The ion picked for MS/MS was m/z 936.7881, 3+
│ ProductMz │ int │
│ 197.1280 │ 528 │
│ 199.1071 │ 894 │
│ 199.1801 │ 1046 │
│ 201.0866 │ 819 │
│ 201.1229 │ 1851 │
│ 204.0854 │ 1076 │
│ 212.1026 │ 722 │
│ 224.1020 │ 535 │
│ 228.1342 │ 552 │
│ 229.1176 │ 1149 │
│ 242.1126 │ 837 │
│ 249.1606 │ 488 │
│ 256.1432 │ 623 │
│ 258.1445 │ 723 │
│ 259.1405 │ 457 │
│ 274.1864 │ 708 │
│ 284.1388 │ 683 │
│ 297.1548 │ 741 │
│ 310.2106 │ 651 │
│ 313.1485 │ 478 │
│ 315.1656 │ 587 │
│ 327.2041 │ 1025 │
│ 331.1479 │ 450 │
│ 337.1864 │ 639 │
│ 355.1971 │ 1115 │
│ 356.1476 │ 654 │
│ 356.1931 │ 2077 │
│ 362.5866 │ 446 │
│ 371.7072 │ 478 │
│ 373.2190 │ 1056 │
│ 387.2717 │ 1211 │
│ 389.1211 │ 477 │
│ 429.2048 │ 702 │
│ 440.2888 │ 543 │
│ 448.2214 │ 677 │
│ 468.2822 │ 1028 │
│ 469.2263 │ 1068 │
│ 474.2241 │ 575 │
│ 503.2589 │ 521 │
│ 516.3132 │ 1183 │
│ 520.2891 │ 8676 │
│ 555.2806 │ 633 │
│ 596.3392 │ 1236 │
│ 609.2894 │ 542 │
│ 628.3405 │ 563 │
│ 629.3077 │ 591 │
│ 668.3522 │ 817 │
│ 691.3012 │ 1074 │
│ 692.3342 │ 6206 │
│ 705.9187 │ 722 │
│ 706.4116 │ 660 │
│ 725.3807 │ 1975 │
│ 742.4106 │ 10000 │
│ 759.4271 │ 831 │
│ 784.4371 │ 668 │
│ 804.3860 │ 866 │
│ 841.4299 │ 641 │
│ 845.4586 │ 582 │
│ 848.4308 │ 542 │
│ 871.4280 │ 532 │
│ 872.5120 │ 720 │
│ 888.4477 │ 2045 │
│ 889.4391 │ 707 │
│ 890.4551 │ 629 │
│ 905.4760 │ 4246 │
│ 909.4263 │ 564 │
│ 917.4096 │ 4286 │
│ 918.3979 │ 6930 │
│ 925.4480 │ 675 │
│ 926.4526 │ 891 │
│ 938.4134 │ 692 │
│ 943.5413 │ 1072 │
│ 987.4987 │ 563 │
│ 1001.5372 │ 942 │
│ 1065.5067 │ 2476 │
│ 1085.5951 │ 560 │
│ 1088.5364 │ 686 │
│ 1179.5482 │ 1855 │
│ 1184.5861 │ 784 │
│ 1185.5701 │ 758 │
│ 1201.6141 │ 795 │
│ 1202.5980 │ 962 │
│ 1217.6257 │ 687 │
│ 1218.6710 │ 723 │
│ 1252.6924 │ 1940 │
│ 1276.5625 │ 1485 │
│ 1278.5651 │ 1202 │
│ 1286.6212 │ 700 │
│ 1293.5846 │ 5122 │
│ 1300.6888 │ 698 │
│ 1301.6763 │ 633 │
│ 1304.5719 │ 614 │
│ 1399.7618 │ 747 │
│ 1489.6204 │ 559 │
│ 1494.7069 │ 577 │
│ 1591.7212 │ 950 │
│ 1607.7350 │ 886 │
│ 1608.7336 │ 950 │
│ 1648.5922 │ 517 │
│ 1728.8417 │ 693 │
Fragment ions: 274.1864 is y2 | 387.2717 is y3 | 516.3132 is y4 | 742.4106 is y6 | 371.7072 is y6²⁺ | 905.4760 is y7 | 1065.5067 is y8 | 1179.5482 is y9 | 1293.5846 is y10 | 1607.7350 is y13 | 804.3860 is y13²⁺ | 201.0866 is b2 | 555.2806 is b6 | 668.3522 is b7 | 925.4480 is b9 | 1088.5364 is b10 | 1201.6141 is b11 | 628.3405 is y5-NH3 | 725.3807 is y6-NH3 | 888.4477 is y7-NH3 | 1276.5625 is y10-NH3 | 1184.5861 is b11-NH3 | 224.1020 is internal PGS-H2O | 242.1126 is internal PGS | 258.1445 is internal GSL | 297.1548 is internal INS-H2O | 315.1656 is internal INS | 355.1971 is internal PGSL | 356.1476 is internal PEE | 389.1211 is internal NNC(cam) | 468.2822 is internal PGSLL | 469.2263 is internal PEEI | 596.3392 is internal PGSLLQ | 1608.7336 is y13 13C
First choice: AEPGSLLQEYINSINNC(cam)YPEEIVR 99%
Modifications: carbamidomethylation on C17
Theoretical neutral mass: 2807.3436 Da
Backbone bonds with an ion: 14 of 23
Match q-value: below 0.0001
Stretches of unproven order: A1-E2, P3-L6, Q8-E9, N12-I14, P19-E20, V23-R24

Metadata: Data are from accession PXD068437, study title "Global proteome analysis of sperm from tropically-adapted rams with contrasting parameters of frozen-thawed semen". The sample was sourced from Ovis aries. The sample: strain: hair sheep. Proteins were cut into peptides with trypsin. Spectra from Q Exactive Plus.